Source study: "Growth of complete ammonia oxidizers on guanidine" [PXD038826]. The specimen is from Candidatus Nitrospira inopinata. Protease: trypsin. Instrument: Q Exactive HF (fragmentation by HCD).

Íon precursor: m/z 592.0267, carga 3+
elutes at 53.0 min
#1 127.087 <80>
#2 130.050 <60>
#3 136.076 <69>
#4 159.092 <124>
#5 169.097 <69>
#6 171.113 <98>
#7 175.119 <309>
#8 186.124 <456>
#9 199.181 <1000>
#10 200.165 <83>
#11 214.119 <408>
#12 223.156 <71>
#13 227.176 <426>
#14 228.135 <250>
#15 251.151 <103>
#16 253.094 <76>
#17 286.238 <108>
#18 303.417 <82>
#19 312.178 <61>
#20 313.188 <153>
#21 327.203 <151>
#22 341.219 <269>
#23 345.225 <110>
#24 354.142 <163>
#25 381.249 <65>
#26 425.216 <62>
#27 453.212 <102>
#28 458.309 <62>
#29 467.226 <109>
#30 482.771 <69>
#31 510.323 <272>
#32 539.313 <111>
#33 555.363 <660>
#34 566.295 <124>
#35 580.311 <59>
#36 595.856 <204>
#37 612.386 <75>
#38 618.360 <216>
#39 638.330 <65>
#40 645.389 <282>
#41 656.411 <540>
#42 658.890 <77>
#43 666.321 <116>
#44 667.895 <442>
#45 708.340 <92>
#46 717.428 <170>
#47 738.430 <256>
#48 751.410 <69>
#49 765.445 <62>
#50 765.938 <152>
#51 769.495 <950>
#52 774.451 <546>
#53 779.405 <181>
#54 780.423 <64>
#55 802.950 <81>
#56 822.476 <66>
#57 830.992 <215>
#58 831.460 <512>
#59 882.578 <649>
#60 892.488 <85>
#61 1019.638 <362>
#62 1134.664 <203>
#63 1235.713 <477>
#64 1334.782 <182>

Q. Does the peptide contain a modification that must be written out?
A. No modifications to list.

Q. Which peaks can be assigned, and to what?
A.
171.113,internal-IG
175.119,y_1
186.124,internal-NV-CO
199.181,a_2
214.119,internal-NV
223.156,internal-HL-CO
227.176,b_2
228.135,internal-LN
251.151,internal-HL
253.094,internal-DH
313.188,internal-NVV
327.203,internal-LNV
341.219,b_3
345.225,y_3
354.142,internal-TDH
381.249,internal-PIGL
453.212,internal-VTDH
458.309,y_4
467.226,internal-TDHL
510.323,y_9^2+
555.363,y_5
618.360,y_11^2+
656.411,y_6
658.890,b_12^2+
667.895,y_12^2+
717.428,y_13^2+
765.445,y_14-H2O^2+
765.938,y_14-NH3^2+
769.495,y_7
774.451,y_14^2+
822.476,y_15-NH3^2+
830.992,y_15^2+
882.578,y_8
892.488,b_8
1019.638,y_9
1134.664,y_10
1235.713,y_11
1334.782,y_12

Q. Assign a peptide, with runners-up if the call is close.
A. ILNVVTDHLLTPIGLR (0.99)

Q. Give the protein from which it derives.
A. Putative Glycogen debranching enzyme (NITINOP_2710, A0A0S4L0X7), residues 537 to 552.